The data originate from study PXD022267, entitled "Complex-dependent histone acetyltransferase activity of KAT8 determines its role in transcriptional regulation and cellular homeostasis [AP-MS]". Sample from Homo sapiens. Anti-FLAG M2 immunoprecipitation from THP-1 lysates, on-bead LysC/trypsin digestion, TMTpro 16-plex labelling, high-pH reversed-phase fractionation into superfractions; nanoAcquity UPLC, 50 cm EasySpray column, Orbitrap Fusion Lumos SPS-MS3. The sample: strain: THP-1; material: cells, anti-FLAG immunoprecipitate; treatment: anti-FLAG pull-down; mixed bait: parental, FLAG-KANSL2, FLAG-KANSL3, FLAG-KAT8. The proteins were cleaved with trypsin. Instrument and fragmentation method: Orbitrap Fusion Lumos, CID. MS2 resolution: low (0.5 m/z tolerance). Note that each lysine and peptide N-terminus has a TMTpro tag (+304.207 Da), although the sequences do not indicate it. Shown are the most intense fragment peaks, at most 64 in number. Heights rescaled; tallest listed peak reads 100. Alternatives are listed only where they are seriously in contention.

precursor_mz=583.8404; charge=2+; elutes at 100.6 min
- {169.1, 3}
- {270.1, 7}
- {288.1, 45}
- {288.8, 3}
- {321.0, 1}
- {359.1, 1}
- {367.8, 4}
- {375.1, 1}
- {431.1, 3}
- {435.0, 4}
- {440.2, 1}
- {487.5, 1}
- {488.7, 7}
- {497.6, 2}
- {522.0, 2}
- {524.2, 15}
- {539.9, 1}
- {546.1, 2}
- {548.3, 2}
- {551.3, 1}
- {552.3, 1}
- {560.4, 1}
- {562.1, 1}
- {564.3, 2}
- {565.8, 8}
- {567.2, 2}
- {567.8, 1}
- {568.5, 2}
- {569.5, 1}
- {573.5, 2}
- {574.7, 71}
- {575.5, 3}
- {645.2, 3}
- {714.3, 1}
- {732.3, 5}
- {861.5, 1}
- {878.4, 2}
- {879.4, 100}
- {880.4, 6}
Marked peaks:
y3-H2O: 270.1
y3: 288.1
y4: 435.0
y5: 522.0
parent-H2O^2: 574.7
b3: 645.2
b4: 732.3
b5: 879.4
b5 isotope: 880.4
Potential peptides:
#1 LNISFPAT: 65%